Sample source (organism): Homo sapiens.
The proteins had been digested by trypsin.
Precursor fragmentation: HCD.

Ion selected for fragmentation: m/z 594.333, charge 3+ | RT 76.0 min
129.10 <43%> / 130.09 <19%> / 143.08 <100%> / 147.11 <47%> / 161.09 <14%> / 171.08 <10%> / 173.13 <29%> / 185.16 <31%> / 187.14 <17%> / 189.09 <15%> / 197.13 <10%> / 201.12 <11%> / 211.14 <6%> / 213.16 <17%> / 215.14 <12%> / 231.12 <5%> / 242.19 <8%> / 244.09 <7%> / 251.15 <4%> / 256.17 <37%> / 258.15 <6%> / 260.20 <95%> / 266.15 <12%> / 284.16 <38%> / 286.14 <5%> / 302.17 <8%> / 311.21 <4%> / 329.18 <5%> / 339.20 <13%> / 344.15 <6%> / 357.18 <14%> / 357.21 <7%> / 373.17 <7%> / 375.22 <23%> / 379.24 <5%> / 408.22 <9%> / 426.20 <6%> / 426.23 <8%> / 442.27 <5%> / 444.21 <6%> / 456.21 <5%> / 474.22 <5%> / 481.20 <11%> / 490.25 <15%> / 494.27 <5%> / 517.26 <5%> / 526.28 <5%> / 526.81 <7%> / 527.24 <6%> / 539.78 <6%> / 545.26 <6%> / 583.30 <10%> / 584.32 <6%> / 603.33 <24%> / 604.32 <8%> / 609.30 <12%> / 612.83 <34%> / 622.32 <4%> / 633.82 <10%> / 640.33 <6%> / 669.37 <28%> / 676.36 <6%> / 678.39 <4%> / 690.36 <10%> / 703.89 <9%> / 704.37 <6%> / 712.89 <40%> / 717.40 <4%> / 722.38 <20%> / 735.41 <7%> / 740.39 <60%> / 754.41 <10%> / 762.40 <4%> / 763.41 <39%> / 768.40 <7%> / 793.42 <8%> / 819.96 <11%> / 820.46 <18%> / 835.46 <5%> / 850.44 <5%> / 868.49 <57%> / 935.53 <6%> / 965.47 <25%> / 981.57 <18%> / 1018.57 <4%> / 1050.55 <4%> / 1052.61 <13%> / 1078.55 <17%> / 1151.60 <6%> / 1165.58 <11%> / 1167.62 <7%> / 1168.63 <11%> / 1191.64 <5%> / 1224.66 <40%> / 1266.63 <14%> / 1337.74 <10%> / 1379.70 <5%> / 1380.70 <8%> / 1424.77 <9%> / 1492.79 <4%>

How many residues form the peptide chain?
A total of 16 residues.

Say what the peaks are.
147.11: y1; 260.20: y2; 375.22: y3; 490.25: y4; 603.33: y5; 302.17: y5 2+; 740.39: y6; 868.49: y7; 981.57: y8; 1052.61: y9; 526.81: y9 2+; 584.32: y10 2+; 1224.66: y11; 612.83: y11 2+; 1337.74: y12; 669.37: y12 2+; 1424.77: y13; 712.89: y13 2+; 763.41: y14 2+; 819.96: y15 2+; 143.08: b1; 256.17: b2; 357.21: b3; 703.89: b13 2+; 129.10: y1-H2O; 130.09: y1-NH3; 242.19: y2-H2O; 722.38: y6-H2O; 604.32: y11-NH3 2+; 704.37: y13-NH3 2+; 754.41: y14-H2O 2+; 339.20: b3-H2O; 426.23: b4-H2O; 161.09: internal TS-CO; 171.08: internal TS-H2O; 173.13: internal SL-CO; 187.14: internal LT-CO; 189.09: internal TS; 197.13: internal LT-H2O; 201.12: internal SL; 215.14: internal LT; 244.09: internal GDA; 251.15: internal HL; 258.15: internal SLG; 286.14: internal LGD; 344.15: internal LDD; 357.18: internal LGDA; 373.17: internal SLGD; 379.24: internal IKH; 481.20: internal HLDD; 494.27: internal KHLD; 820.46: y15 2+ isotope

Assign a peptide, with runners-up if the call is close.
[Carbamyl]-VLTSLGDAIKHLDDLK
Estimated confidence: secure
Not ruled out: nothing close

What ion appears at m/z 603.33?
The ion y5 accounts for m/z 603.33: the last 5 residues (LDDLK), charge 1+.

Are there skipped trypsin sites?
1, located after K10.

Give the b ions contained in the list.
b1, b2, b3 and b13.

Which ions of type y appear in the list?
y1, y2, y3, y4, y5, y6, y7, y8, y9, y10, y11, y12, y13, y14 and y15.